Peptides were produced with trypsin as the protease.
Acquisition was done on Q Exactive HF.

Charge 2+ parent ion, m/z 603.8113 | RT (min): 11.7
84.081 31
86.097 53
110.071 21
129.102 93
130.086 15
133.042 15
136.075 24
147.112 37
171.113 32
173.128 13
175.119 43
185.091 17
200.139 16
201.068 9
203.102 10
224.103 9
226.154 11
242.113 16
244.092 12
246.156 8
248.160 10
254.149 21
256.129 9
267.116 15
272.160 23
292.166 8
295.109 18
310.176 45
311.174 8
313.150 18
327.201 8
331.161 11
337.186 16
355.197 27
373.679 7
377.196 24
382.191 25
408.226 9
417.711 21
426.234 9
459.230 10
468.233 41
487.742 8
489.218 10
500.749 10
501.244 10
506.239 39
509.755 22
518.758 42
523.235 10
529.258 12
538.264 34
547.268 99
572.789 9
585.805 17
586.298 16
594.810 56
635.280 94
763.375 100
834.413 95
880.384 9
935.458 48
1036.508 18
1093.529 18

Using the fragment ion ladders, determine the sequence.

Precursor m/z = 603.8113, charge = 2+, neutral mass = 1205.608 Da.

y ions, from the C-terminus, starting at water plus a proton (19.018):
y1 175.119: +156.101 = R
y2 246.156: +71.037 = A
y3 377.196: +131.040 = M
y4 506.239: +129.043 = E
y5 635.280: +129.041 = E
y6 763.375: +128.095 = K
y7 834.413: +71.038 = A
y8 935.458: +101.045 = T
y9 1036.508: +101.050 = T
y10 1093.529: +57.021 = G
Subtracting the last y ion from MH+: 113.09 = L/I

b series read N-terminus first; origin at a proton (1.007):
b2 171.113: +170.106 = possibly A + V, or G + L/I (order not shown)
b3 272.160: +101.047 = T

The matching sequence is LGTTAKEEMAR, which has a calculated mass of 1205.607 Da. The mass differences alone cannot distinguish L from I.

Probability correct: 99%
Assignments:
- 84.081: imm K-17
- 86.097: imm L/I
- 171.113: b2
- 175.119: y1
- 185.091: internal-TT-18
- 200.139: internal-AK
- 203.102: internal-TT
- 246.156: y2
- 254.149: b3-18
- 272.160: b3
- 331.161: internal-GTTA
- 355.197: b4-18
- 373.679: y6-17^2
- 377.196: y3
- 382.191: y6^2
- 417.711: y7^2
- 426.234: b5-18
- 459.230: y8-18^2
- 468.233: y8^2
- 506.239: y4
- 509.755: y9-18^2
- 518.758: y9^2
- 538.264: y10-18^2
- 547.268: y10^2
- 594.810: p-18^2
- 635.280: y5
- 763.375: y6
- 834.413: y7
- 935.458: y8
- 1036.508: y9
- 1093.529: y10